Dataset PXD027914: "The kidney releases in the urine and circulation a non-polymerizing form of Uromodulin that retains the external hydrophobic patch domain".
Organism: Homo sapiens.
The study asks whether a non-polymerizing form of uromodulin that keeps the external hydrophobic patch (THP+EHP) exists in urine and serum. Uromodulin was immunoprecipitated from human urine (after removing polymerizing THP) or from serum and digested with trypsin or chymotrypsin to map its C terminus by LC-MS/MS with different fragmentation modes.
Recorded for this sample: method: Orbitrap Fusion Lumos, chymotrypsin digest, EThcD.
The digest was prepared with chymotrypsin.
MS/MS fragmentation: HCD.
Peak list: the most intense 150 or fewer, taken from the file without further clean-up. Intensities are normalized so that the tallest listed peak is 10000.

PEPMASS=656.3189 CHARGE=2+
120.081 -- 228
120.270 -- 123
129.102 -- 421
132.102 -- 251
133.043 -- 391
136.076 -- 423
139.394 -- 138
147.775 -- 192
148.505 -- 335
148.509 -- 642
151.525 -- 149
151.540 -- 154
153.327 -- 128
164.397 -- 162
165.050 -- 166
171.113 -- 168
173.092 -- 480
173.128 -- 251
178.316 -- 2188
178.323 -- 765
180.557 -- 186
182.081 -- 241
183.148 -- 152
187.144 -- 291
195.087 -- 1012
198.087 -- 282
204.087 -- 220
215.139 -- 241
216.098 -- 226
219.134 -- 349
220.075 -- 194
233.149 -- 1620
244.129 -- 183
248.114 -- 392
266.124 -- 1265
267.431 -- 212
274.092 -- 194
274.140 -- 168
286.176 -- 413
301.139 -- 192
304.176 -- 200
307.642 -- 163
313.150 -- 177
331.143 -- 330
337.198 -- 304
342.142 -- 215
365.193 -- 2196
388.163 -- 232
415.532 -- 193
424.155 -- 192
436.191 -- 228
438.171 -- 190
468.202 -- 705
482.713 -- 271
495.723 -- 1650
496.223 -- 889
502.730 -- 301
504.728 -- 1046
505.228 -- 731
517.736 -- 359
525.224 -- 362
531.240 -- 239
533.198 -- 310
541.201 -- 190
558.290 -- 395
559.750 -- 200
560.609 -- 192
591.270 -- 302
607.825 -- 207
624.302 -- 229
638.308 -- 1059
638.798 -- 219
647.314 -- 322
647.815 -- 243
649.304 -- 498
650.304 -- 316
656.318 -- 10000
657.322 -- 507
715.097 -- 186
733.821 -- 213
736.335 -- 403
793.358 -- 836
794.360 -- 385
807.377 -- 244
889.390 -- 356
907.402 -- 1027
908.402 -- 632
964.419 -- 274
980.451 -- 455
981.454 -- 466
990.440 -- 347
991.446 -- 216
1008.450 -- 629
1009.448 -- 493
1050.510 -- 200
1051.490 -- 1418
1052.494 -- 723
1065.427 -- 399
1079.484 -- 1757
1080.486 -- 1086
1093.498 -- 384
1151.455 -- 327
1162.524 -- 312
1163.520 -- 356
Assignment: RFSGSNSGNTATL
Probability correct: 0.99
Also possible: none in contention
Mods: none
Chemical formula: C53H86N18O21
Calculated monoisotopic mass: 1310.6215 Da
Intensity explained: 56%
Bonds covered: 8 of 12
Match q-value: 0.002
Residues whose order the peaks leave open: R1-F2, S3-N6
Fragment matches: immonium F = 120.08 | y1 = 132.10 | y2-18 = 215.14 | y2 = 233.15 | internal TAT = 274.14 | y3-18 = 286.18 | b2 = 304.18 | b10-18(2+) = 495.72 | b10-18(2+) isotope = 496.22 | b10(2+) = 504.73 | b10(2+) isotope = 505.23 | b11-18(2+) = 531.24 | y6-18 = 558.29 | precursor-18(2+) = 647.31 | precursor-18(2+) isotope = 647.82 | b6 = 649.30 | b6 isotope = 650.30 | precursor(2+) = 656.32 | b7 = 736.34 | b8 = 793.36 | b8 isotope = 794.36 | b9-18 = 889.39 | b9 = 907.40 | b9 isotope = 908.40 | a10 = 980.45 | a10 isotope = 981.45 | b10-18 = 990.44 | b10-18 isotope = 991.45 | b10 = 1008.45 | b10 isotope = 1009.45 | a11 = 1051.49 | a11 isotope = 1052.49 | b11 = 1079.48 | b11 isotope = 1080.49 | b12-18 = 1162.52 | b12-18 isotope = 1163.52